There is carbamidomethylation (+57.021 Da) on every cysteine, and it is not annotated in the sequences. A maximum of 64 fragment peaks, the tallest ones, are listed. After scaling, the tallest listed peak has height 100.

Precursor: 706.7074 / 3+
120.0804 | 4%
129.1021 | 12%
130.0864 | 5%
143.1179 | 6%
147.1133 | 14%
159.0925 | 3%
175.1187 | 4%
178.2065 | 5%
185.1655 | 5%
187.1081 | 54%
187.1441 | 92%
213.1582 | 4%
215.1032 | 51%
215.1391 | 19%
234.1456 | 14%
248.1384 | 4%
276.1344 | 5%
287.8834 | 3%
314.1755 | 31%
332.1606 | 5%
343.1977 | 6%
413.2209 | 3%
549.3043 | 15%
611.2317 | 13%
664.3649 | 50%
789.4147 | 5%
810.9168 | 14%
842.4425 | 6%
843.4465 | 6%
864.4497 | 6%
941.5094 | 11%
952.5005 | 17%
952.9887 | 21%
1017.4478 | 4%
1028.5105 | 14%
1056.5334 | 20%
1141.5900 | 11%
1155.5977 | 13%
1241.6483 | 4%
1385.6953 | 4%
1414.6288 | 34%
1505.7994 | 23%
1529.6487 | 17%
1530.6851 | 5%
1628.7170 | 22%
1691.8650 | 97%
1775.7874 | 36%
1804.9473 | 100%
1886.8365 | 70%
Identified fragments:
- 147.1133: y1
- 234.1456: y2
- 664.3649: y6
- 864.4497: y8
- 1505.7994: y14
- 810.9168: y15 2+
- 1691.8650: y16
- 1804.9473: y17
- 215.1032: b2
- 314.1755: b3
- 1056.5334: b10
- 1155.5977: b11
- 129.1021: y1-H2O
- 130.0864: y1-NH3
- 549.3043: y5-H2O
- 187.1081: a2
- 185.1655: internal-VI-CO
- 213.1582: internal-VI
- 332.1606: internal-PFS
- 120.0804: imm. F
Leading candidate: DVVIADSRAEVVAEPFSVSK
Confidence: near certain
Other contenders: none in contention
Modifications: none
Formula: C93H152N24O32
Calculated mass: 2117.1004 Da
Share of listed intensity explained: 54%
Cleavages seen: 11 of 19
Neutral mass: 2117.100 Da
Order taken from the database: D1-V2, S7-E10, A13-E14, P15-V18

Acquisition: The study covers Spodoptera frugiperda and Trichoplusia ni. Recorded for this sample: strain: High Five; material: cells; extract: tryptic peptides, high pH reversed-phase prefractionated; method: MaxQuant Andromeda peak list, HCD FTMS. Digestion of the proteins employed trypsin. The peak lists were processed by MaxQuant, which moves fragments of known charge to their 1+ m/z.